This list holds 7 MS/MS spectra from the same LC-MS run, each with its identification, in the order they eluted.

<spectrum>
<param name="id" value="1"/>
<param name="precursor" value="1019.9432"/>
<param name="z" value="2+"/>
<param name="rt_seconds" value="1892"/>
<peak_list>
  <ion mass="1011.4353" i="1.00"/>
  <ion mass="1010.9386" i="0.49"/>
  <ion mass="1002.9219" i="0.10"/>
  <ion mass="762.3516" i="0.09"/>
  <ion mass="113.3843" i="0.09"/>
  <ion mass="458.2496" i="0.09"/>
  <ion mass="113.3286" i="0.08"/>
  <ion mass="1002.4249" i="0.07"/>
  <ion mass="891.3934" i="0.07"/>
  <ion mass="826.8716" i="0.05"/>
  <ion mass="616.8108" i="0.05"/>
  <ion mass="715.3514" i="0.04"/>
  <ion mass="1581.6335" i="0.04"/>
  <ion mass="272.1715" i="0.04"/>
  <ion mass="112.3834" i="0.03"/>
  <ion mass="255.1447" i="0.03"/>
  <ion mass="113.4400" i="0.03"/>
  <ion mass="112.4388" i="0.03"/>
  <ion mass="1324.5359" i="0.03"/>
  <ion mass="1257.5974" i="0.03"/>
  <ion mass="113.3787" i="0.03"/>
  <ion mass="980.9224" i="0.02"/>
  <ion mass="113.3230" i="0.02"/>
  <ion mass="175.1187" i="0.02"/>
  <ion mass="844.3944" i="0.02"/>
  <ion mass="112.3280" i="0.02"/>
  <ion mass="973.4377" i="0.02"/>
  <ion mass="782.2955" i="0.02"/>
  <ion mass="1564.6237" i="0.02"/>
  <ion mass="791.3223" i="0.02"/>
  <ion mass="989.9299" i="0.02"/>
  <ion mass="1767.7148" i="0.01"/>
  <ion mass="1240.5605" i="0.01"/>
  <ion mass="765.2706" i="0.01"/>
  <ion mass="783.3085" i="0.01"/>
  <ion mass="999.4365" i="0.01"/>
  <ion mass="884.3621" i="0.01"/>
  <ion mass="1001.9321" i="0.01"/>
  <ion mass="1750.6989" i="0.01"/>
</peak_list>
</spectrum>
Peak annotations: y1+ +R (175.1187); y2+ +P (272.1715); y3+ +W (458.2496); y5+ +QE (715.3514); y6+ +E (844.3944); y7+ +E (973.4377); y9+ +QR (1257.5974); y11++ +HE (762.3516); y12++ +E (826.8716); y13++ +E (891.3934); b6+ (782.2955); b10+ (1324.5359); b12+ +QE (1581.6335); b12++ (791.3223); b13+ +W (1767.7148); b13++ (884.3621); y2-NH3+ (255.1447); y9-NH3+ (1240.5605); b6-NH3+ (765.2706); b12-NH3+ (1564.6237); b13-NH3+ (1750.6989); precursor-H2O++ (1010.9386); precursor-NH3++ (1011.4353)
Interpretation: QEEEHEQREEQEWPR
Certainty: 0.99

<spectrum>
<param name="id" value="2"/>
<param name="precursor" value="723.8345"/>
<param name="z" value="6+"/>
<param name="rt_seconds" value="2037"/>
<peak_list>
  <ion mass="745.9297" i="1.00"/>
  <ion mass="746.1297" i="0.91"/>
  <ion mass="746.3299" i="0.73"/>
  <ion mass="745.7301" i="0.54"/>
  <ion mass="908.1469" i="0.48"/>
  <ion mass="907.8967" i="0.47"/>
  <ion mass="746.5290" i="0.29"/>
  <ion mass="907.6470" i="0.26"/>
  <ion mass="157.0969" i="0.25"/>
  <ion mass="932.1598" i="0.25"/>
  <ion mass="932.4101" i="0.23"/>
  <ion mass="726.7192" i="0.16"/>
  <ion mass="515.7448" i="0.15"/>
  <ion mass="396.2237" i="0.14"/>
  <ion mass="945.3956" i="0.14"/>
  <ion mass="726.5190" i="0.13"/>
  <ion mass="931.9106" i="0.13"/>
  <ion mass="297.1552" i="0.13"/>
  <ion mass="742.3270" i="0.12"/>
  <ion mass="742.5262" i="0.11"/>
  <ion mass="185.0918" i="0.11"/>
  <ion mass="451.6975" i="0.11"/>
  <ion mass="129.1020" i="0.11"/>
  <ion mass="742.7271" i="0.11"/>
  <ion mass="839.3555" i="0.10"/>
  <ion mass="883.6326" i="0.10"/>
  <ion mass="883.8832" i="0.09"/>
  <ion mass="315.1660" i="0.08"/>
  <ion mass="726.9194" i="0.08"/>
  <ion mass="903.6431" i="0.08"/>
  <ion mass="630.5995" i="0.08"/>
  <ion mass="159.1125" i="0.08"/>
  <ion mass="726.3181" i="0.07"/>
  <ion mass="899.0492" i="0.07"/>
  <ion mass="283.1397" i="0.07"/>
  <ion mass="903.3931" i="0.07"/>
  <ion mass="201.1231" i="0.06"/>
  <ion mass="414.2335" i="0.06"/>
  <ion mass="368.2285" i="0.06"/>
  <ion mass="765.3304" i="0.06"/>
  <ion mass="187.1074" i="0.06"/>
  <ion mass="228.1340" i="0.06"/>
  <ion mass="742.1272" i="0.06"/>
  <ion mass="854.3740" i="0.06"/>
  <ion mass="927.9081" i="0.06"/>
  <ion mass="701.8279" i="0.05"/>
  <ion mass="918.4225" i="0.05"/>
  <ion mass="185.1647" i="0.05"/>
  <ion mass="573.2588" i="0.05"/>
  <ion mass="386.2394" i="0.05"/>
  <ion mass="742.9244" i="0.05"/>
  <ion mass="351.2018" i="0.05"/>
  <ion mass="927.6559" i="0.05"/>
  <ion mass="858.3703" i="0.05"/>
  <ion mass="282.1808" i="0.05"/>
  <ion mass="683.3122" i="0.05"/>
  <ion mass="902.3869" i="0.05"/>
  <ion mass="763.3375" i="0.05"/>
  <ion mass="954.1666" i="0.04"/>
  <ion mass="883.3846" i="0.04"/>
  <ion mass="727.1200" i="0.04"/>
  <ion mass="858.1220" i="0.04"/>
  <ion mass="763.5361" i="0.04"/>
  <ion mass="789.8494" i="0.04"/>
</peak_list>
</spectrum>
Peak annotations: y6+ (765.3304); y7+ +H (902.3869); y7++ (451.6975); y8++ +K (515.7448); y9++ +D (573.2588); y11++ +EK (701.8279); y13++ +C(+57.02)D (839.3555); y15++ +PD (945.3956); y15+++ (630.5995); b3+ +GGL (228.1340); b4+ +S (315.1660); b5+ +V (414.2335); b4-H2O+ (297.1552); b5-H2O+ (396.2237); a5+ (386.2394)
Interpretation: GGLSVISPPTEEQQQRPEEEEKPDC(+57.02)DEKDKHC(+57.02)QSQSR
Certainty: 0.90

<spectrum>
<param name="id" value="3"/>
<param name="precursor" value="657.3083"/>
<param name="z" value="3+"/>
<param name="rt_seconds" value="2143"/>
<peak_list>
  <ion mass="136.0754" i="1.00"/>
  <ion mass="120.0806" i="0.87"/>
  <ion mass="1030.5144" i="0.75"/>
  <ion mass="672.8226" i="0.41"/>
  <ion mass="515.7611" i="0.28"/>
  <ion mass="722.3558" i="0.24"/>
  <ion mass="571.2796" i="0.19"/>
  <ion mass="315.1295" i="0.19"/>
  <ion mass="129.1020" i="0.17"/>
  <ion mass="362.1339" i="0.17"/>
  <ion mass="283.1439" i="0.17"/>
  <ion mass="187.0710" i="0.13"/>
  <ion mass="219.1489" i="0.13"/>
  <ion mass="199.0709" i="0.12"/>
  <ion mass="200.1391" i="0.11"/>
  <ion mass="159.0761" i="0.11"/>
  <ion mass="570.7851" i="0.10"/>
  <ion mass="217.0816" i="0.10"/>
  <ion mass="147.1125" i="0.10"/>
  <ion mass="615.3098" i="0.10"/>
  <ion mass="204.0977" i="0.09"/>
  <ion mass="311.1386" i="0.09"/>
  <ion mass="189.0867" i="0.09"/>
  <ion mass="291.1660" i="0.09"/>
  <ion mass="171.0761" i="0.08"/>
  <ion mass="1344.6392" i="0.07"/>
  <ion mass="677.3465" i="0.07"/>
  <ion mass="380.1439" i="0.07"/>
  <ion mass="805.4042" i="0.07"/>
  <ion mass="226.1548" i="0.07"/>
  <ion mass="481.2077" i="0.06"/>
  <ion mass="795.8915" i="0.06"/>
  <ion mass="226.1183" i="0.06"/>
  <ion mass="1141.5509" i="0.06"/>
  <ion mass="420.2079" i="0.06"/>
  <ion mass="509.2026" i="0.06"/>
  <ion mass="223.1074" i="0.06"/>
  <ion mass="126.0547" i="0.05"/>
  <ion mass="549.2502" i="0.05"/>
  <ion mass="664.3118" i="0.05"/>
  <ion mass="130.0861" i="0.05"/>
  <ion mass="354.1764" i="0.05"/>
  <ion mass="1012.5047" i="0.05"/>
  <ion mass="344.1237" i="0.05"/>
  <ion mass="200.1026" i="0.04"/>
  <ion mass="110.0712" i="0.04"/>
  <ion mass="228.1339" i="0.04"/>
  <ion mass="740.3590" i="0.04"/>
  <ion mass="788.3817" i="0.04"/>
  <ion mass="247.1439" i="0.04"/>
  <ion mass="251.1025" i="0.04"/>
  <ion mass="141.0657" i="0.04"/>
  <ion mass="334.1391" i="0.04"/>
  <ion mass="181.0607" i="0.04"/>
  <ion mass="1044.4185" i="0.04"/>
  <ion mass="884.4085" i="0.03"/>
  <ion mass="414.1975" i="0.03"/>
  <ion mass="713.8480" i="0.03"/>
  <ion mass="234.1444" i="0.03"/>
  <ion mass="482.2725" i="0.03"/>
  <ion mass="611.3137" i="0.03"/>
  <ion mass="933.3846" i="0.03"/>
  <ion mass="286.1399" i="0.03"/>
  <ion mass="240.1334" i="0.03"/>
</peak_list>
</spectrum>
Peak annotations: y1+ +K (147.1125); y2+ +S (234.1444); y3+ +G (291.1660); y4+ +E (420.2079); y5+ +E (549.2502); y6+ +K (677.3465); y7+ +Q (805.4042); y9+ +PQ (1030.5144); y9++ (515.7611); y11++ +AQ (615.3098); y12+ +D (1344.6392); y12++ (672.8226); y13++ +V (722.3558); y14++ +F (795.8915); b2+ +ES (217.0816); b3+ +Y (380.1439); y1-H2O+ (129.1020); y1-NH3+ (130.0861); y7-NH3+ (788.3817); y9-H2O+ (1012.5047); y10-NH3+ (1141.5509); y10-H2O++ (570.7851); y10-NH3++ (571.2796); y12-NH3++ (664.3118); y13-NH3++ (713.8480); b2-H2O+ (199.0709); b3-H2O+ (362.1339); b4-H2O+ (509.2026); a2+ (189.0867); internal DA-CO (159.0761); internal DA (187.0710); internal AQ (200.1026); internal FV-CO (219.1489); internal SY-CO (223.1074); internal QP (226.1183); internal FV (247.1439); internal SY (251.1025); internal YF-CO (283.1439); internal VDA (286.1399); internal YF (311.1386); internal DAQ (315.1295); internal QPQ (354.1764); internal VDAQ (414.1975); internal PQQK (482.2725); internal PQQKE (611.3137); internal PQQKEE (740.3590); F immonium (120.0806); Y immonium (136.0754)
Interpretation: ESYFVDAQPQQKEEGSK
Certainty: 0.99

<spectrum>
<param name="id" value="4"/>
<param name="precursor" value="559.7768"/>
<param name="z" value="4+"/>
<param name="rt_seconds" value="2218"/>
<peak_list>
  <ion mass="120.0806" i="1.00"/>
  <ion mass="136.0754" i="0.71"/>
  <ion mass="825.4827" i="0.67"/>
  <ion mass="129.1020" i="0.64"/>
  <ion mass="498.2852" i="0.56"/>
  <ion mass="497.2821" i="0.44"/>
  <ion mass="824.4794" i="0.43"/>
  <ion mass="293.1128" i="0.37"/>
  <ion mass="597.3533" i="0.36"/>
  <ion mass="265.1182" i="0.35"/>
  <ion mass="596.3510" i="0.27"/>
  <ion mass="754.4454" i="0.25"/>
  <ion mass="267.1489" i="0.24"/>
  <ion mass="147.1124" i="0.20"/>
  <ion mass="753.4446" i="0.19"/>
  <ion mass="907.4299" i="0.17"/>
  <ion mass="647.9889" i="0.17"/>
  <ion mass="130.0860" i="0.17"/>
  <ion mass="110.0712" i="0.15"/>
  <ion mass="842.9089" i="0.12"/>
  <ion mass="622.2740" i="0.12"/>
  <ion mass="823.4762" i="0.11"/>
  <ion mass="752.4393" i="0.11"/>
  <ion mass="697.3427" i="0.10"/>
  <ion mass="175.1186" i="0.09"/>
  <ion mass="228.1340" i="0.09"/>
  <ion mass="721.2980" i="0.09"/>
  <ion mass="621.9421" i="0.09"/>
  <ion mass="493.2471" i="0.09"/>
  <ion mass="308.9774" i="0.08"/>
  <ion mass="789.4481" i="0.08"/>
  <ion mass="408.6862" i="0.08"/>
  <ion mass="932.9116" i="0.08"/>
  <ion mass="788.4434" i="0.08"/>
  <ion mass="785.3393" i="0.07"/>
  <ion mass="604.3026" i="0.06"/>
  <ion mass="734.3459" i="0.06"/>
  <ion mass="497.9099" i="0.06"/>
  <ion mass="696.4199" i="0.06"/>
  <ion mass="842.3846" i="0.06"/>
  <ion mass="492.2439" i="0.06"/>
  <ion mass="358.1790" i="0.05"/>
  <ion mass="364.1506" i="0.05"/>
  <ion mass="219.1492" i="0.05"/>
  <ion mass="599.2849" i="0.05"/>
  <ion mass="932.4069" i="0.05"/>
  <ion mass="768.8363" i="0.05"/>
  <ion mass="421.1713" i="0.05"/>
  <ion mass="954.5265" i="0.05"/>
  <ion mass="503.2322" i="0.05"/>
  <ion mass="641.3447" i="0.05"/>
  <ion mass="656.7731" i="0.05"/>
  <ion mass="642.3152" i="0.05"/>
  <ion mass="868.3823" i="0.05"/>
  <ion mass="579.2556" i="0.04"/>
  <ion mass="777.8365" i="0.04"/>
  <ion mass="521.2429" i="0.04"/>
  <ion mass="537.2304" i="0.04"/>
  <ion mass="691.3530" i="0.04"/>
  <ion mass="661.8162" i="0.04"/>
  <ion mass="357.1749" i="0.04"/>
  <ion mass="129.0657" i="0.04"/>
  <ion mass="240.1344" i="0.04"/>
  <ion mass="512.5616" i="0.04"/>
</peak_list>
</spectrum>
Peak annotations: y1+ +K (147.1124); y11++ (691.3530); y14++ +SSE (842.9089); y15++ +E (907.4299); y16+++ +K (647.9889); b12+++ (512.5616); b14++ +AE (868.3823); b14+++ (579.2556); b15++ +Q (932.4069); b15+++ (621.9421); y1-H2O+ (129.1020); y1-NH3+ (130.0860); a2+ (267.1489); internal FKES (492.2439); H immonium (110.0712); F immonium (120.0806); b15+++ isotope (622.2740); b15++ isotope (932.9116)
Interpretation: FFKESSEEEREHAEQLIK
Certainty: 0.90
Another precursor seems to contribute: YEAGVVPPGAR (2+), giving y1+ (175.1186); b2+ (293.1128); b3+ (364.1506); b4+ (421.1713); y5+ (497.2821); y6+ (596.3510); y8+ (752.4393); y9+ (823.4762)

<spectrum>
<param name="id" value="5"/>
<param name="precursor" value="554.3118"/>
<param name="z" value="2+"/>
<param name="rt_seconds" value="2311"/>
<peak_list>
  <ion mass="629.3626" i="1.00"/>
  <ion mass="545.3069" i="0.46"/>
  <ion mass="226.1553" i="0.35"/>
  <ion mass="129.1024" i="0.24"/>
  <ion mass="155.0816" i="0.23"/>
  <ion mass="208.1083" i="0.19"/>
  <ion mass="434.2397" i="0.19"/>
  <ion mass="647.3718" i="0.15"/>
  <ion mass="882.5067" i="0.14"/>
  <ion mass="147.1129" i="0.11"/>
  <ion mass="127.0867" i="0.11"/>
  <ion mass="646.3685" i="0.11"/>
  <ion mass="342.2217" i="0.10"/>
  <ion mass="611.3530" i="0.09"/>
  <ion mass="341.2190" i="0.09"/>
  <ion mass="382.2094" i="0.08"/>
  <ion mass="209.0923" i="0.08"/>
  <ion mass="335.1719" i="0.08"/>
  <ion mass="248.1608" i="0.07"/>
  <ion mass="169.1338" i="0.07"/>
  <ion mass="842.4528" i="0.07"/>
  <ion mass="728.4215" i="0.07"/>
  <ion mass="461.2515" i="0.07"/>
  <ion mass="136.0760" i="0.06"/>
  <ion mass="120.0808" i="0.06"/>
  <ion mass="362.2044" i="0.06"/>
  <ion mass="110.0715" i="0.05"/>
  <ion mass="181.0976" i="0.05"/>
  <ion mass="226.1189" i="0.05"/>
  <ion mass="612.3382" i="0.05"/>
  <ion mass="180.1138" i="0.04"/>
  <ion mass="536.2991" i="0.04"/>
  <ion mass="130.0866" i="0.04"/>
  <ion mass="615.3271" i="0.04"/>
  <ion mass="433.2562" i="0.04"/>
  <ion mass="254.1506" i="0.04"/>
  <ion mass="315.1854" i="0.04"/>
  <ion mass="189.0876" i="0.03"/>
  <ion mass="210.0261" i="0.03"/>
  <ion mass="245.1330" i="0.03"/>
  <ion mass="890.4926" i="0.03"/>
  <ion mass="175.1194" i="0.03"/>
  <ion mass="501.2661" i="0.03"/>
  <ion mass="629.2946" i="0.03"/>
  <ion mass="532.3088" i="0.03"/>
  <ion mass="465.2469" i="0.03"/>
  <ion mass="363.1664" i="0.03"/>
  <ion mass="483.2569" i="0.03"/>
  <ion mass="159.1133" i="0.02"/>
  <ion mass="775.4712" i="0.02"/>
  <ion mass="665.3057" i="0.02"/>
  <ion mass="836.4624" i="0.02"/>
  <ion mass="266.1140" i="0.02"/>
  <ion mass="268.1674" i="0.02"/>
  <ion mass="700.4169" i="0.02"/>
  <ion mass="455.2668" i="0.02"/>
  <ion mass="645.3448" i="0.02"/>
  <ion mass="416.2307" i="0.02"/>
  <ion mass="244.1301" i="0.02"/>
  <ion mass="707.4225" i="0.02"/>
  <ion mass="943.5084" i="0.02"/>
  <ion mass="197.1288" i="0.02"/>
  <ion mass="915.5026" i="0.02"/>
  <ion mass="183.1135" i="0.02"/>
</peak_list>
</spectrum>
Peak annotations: y1+ +K (147.1129); y2+ +T (248.1608); y3+ +N (362.2044); y5+ +GL (532.3088); y6+ +P (629.3626); y6++ (315.1854); y9+ +GPV (882.5067); b2+ +QP (226.1189); y1-H2O+ (129.1024); y1-NH3+ (130.0866); y6-H2O+ (611.3530); y6-NH3+ (612.3382); b2-H2O+ (208.1083); b2-NH3+ (209.0923); b3-NH3+ (266.1140); b4-NH3+ (363.1664); b5-H2O+ (461.2515); b7-H2O+ (615.3271); b9-H2O+ (842.4528); b10-H2O+ (943.5084); precursor-H2O++ (545.3069); internal PG-CO (127.0867); internal PG (155.0816); internal PV-CO (169.1338); internal PV (197.1288); internal GPV (254.1506); internal PGL (268.1674); internal PGLN (382.2094); internal PGLNT (483.2569)
Interpretation: QPGPVPGLNTK
Certainty: 0.99

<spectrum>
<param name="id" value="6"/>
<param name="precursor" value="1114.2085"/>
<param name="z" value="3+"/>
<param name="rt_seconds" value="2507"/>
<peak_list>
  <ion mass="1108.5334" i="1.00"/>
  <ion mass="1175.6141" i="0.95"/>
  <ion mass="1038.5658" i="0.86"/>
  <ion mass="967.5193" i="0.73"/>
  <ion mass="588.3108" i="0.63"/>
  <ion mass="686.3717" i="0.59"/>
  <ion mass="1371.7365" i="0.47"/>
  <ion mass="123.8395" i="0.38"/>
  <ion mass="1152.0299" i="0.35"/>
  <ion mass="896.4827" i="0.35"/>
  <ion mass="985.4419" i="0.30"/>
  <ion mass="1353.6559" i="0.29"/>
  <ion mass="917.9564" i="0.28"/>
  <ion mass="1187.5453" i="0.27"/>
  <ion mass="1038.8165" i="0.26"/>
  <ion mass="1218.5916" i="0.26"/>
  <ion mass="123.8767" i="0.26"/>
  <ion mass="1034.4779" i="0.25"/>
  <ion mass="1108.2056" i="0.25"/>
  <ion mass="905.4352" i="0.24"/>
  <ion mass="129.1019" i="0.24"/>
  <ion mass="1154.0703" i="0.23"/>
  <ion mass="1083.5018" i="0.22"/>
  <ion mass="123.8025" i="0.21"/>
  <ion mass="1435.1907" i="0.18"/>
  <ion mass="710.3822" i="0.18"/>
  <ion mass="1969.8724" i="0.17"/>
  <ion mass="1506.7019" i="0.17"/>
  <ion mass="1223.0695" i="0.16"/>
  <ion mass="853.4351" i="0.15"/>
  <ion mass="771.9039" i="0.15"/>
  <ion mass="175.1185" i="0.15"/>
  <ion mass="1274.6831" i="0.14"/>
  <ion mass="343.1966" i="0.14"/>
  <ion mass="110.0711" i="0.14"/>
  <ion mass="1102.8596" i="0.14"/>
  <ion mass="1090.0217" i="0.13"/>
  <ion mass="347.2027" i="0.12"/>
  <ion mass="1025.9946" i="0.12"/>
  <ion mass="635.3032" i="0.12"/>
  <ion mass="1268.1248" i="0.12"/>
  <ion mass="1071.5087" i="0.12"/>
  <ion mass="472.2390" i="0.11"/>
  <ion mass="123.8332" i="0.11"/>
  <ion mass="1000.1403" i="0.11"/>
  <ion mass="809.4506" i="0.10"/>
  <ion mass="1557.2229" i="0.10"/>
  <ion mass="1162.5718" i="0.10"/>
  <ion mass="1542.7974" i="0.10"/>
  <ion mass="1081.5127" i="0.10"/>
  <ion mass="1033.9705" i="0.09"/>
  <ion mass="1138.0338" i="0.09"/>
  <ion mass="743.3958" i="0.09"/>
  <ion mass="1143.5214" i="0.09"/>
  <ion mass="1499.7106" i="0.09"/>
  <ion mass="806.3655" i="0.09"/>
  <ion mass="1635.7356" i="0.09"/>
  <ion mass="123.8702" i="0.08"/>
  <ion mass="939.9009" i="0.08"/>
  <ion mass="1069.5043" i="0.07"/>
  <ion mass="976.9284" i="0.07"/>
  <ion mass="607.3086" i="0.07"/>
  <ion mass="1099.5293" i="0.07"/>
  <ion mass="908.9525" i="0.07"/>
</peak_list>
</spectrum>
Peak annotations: y1+ +R (175.1185); y3+ +AT (347.2027); y6+ +TYV (710.3822); y7+ +V (809.4506); y8+ +S (896.4827); y9+ +A (967.5193); y10+ +A (1038.5658); y11+ +H (1175.6141); y11++ (588.3108); y12+ +V (1274.6831); y13+ +P (1371.7365); y13++ (686.3717); y14++ +N (743.3958); y15+ +G (1542.7974); y15++ (771.9039); y16++ +Y (853.4351); y17++ +E (917.9564); y19++ +TD (1025.9946); y20++ +Q (1090.0217); y21++ +K (1154.0703); y22++ +E (1218.5916); y23++ +V (1268.1248); y25++ +GN (1353.6559); y26++ +Y (1435.1907); y27++ +E (1499.7106); y27+++ (1000.1403); y28++ +D (1557.2229); y29+++ +V (1071.5087); b3+ +KVD (343.1966); b4+ +E (472.2390); b5+ +Y (635.3032); b7+ +GN (806.3655); b8+ +V (905.4352); b9+ +E (1034.4779); b10+ +K (1162.5718); b13+ +QTD (1506.7019); b14+ +E (1635.7356); b17+ +YGN (1969.8724); b17++ (985.4419); b18++ +P (1033.9705); b19++ +V (1083.5018); b20++ +H (1152.0299); b21++ +A (1187.5453); b22++ +A (1223.0695); y17-H2O++ (908.9525); y20-NH3++ (1081.5127); b17-NH3++ (976.9284); b20-NH3++ (1143.5214); a5+ (607.3086); precursor-H2O+++ (1108.2056); precursor-NH3+++ (1108.5334); H immonium (110.0711)
Interpretation: KVDEYGNVEKQTDEYGNPVHAASVTYVATR
Certainty: 0.99

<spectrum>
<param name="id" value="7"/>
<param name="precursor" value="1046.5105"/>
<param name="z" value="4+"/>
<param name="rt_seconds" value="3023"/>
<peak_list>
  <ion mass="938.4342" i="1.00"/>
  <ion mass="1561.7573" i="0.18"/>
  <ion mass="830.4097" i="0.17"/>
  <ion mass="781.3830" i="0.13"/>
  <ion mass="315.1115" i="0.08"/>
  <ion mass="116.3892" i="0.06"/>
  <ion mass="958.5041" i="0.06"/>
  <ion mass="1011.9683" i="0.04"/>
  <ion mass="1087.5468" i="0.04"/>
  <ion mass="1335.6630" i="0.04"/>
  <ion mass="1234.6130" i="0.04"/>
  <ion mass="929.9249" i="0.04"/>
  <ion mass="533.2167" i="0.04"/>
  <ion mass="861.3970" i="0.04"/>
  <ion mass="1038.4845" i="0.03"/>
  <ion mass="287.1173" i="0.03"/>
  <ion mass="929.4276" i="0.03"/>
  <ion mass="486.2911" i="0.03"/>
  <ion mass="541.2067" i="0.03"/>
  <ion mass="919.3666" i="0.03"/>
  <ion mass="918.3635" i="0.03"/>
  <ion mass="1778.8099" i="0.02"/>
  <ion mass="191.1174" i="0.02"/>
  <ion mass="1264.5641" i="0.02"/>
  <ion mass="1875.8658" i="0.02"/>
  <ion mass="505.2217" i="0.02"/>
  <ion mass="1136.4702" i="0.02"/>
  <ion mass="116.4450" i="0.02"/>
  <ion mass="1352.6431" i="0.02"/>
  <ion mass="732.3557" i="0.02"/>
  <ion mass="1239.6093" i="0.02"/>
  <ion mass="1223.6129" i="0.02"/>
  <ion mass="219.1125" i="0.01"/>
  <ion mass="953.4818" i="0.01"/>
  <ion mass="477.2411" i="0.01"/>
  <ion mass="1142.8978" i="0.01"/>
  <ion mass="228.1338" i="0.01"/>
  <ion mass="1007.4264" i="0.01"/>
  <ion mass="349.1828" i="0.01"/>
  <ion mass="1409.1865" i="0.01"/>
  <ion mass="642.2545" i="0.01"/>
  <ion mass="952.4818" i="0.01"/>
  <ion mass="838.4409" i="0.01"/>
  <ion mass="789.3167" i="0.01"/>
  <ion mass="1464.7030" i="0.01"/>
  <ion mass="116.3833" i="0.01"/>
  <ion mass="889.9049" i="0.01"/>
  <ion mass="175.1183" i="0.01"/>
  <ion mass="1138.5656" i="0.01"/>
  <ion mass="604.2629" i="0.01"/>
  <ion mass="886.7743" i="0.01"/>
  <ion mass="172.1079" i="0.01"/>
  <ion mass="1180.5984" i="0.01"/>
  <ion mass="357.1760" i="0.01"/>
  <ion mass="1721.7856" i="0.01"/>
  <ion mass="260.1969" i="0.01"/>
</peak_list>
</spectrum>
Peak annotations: y2+ +LK (260.1969); y4+ +PE (486.2911); y7+ +SQH (838.4409); y8+ +N (952.4818); y9+ +W (1138.5656); y10+ +T (1239.6093); b2+ +LN (228.1338); b3+ +E (357.1760); b16+ (1875.8658); b16++ (938.4342); y17-H2O++ (953.4818); b15-NH3+ (1721.7856); b16-H2O++ (929.4276); b16-NH3++ (929.9249); internal HPEL (477.2411)
Interpretation: LNEC(+57.02)QLNNLNALEPDHRVESEGGLIQTWNSQHPELK
Certainty: 0.90

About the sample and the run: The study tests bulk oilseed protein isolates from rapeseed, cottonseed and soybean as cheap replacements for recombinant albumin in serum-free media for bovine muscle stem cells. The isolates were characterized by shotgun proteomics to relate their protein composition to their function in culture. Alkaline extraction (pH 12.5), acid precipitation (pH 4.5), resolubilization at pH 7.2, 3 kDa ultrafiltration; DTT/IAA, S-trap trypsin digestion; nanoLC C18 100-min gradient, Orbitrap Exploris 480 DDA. The sample: organism: Glycine max; material: soybean protein isolate; extract: alkaline extraction, acid precipitation, soluble at pH 7.2, ultrafiltration 3 kDa. The protease used was trypsin. Tandem mass spectra were obtained on Orbitrap Exploris 480 by means of HCD fragmentation.